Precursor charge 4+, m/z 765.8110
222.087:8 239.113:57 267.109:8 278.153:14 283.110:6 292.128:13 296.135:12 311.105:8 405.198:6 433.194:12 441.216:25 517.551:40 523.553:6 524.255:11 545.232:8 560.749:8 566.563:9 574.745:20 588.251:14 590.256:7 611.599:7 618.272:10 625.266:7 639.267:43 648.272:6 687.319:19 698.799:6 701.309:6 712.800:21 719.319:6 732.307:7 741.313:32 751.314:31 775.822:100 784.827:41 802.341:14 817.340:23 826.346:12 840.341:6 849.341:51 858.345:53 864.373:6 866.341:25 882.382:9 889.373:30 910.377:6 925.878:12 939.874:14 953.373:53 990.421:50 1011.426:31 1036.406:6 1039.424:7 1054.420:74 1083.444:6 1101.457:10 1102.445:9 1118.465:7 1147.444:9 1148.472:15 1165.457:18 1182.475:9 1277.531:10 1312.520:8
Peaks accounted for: 239.113 [b2] | 267.109 [EH internal] | 278.153 [y2] | 283.110 [M[+15.9949]Y-CO internal] | 292.128 [YQ internal] | 296.135 [b3] | 311.105 [M[+15.9949]Y internal] | 405.198 [a4] | 433.194 [b4] | 441.216 [y3] | 523.553 [b14^3] | 524.255 [y4-CH4SO] | 574.745 [b10^2] | 588.251 [y4] | 618.272 [b6] | 639.267 [b11^2] | 687.319 [y5-CH4SO] | 701.309 [b7-H2O] | 712.800 [b12^2] | 719.319 [b7] | 741.313 [b13^2] | 751.314 [y5] | 775.822 [b14-H2O^2] | 784.827 [b14^2] | 802.341 [y6-CH4SO] | 849.341 [b15-H2O^2] | 858.345 [b15^2] | 864.373 [b8-H2O] | 866.341 [y6] | 882.382 [b8] | 889.373 [y7-CH4SO] | 939.874 [b16^2] | 953.373 [y7] | 990.421 [y8-CH4SO] | 1011.426 [b9] | 1036.406 [y8-H2O] | 1054.420 [y8] | 1165.457 [y9-NH3] | 1182.475 [y9] | 1277.531 [b11]
Proposed sequence: THGHGQTYEHEFGSM[+15.9949]YQTSDYM[+15.9949]YMK [very high, 98%]
Modifications: oxidation on M15 and oxidation on M22
Chemical formula: C132H182N34O45S3
Theoretical neutral mass: 3059.2160 Da
Explained intensity: 80%
Bonds covered: 21 of 24
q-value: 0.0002
Protein match: Larval serum protein 1 alpha chain (Lsp1alpha, P11995)
Position in protein: 223-247
Species: Drosophila melanogaster

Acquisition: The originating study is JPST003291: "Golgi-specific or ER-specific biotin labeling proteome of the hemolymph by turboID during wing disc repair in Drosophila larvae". Biological source: Drosophila melanogaster. Sample conditions: material: larval hemolymph; genotype: fat body Mgat2-V5-TurboID (Golgi-targeted); treatment: wing disc ablation. Proteins were proteolysed with trypsin. Instrument = Q Exactive; fragmentation = HCD.